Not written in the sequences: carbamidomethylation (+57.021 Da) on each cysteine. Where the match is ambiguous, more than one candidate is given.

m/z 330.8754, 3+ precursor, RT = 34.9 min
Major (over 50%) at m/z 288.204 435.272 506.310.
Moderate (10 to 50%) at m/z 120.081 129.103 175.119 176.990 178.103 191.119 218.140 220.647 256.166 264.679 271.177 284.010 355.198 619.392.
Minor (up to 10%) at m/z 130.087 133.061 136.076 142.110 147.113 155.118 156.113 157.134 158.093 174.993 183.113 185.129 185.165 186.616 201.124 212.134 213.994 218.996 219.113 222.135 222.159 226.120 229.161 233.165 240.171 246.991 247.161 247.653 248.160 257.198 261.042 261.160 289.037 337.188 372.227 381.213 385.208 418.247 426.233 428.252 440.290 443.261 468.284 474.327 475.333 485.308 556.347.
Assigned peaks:
175.119  y1 +R
288.204  y2 +L
435.272  y3 +F
218.140  y3^2
506.310  y4 +A
619.392  y5 +L
257.198  b2 +KK
129.103  b2^2
372.227  b3 +N[Deamidated]
186.616  b3^2
485.308  b4 +L
556.347  b5 +A
158.093  y1-NH3
271.177  y2-NH3
418.247  y3-NH3
240.171  b2-NH3
355.198  b3-NH3
178.103  b3-NH3^2
468.284  b4-NH3
157.134  int. LA-CO
185.129  int. LA
191.119  int. AF-CO
219.113  int. AF
233.165  int. FL-CO
261.160  int. FL
428.252  int. KN[Deamidated]LA
120.081  imm F
Best candidate: KKN[Deamidated]LAFLR
Est. probability: 0.99
Mods: deamidation on N3
Theoretical neutral mass: 989.6022 Da
Precursor error: +2.2 ppm
Intensity explained: 68%
Protein: Rho guanine nucleotide exchange factor 38 (ARHGEF38, Q9NXL2)
Residues whose order the peaks leave open: none

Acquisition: Source species: Homo sapiens. Enzymatic digestion was performed using trypsin. Precursors were fragmented using HCD.